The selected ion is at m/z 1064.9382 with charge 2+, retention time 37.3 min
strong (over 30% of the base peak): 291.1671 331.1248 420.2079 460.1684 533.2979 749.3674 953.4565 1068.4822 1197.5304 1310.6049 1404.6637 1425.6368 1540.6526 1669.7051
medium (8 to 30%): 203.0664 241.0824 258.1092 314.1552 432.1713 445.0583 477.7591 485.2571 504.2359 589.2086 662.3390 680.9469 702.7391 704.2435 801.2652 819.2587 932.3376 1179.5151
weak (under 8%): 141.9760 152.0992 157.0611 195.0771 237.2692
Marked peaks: 291.1671 [y3 +GSK], 420.2079 [y4 +E], 533.2979 [y5 +L], 662.3390 [y6 +E], 749.3674 [y7 +S], 953.4565 [y9 +GF], 1068.4822 [y10 +D], 1197.5304 [y11 +E], 1310.6049 [y12 +L], 1425.6368 [y13 +D], 1540.6526 [y14 +D], 1669.7051 [y15 +E], 203.0664 [b2 +SD], 331.1248 [b3 +Q], 460.1684 [b4 +E], 589.2086 [b5 +E], 704.2435 [b6 +D], 819.2587 [b7 +D], 932.3376 [b8 +L], 1179.5151 [y11-H2O], 801.2652 [b7-H2O], 432.1713 [a4], 258.1092 [QE internal]
Match: SDQEEDDLEDGFSELEGSK
Probability correct: 99%
Molecular formula: C86H129N21O42; Matched intensity: 85%; Bond coverage: 14 of 18; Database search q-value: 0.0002; Precursor neutral mass: 2127.862 Da

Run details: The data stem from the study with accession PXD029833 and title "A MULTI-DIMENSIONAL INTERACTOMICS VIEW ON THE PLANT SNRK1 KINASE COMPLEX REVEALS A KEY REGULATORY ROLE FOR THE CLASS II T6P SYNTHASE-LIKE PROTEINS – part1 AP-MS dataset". The sample was taken from Arabidopsis thaliana. Protease: trypsin.